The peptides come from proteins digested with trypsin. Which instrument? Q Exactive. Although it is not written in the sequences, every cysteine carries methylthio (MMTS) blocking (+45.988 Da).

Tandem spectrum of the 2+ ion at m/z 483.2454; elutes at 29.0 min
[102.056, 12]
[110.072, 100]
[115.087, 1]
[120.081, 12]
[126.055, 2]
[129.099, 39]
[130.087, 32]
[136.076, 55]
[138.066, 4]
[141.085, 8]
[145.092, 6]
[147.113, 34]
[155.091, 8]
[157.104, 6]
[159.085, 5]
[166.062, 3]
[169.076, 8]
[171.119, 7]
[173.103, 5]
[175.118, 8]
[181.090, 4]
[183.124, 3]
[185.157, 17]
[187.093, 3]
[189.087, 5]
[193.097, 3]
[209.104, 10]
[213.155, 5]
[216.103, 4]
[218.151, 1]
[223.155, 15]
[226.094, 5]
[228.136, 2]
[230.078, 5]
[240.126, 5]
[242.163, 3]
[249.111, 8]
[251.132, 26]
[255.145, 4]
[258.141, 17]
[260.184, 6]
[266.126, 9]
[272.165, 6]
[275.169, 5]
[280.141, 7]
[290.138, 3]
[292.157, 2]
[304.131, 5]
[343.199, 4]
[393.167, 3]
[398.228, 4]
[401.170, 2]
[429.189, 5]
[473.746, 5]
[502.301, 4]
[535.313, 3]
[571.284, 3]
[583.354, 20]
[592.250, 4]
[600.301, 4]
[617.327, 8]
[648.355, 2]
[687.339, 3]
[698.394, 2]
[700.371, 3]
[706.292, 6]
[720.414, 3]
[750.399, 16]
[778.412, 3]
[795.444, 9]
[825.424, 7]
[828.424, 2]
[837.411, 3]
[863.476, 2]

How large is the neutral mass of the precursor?
Neutral mass: 964.476 Da; formula: (m/z − 1.00728) × 2.

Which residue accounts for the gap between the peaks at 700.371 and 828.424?
The spacing comes out at 128.053. That corresponds to glutamine (Q), residue mass 128.059.

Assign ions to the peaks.
110.072,imm H
136.076,imm Y
147.113,y_1
130.087,y_1-NH3
266.126,b_2
706.292,b_5
429.189,b_3
592.250,b_4
700.371,y_5
828.424,y_6

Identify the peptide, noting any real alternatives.
HQYYNIK 99%

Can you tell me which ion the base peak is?
m/z 110.072: imm H, the immonium ion of histidine.

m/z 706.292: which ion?
m/z 706.292 is b_5: the first 5 residues (HQYYN), charge 1+.

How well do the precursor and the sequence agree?
Since the calculated m/z is 483.2456, the error works out to -0.4 ppm.

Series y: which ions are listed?
y1, y5 and y6.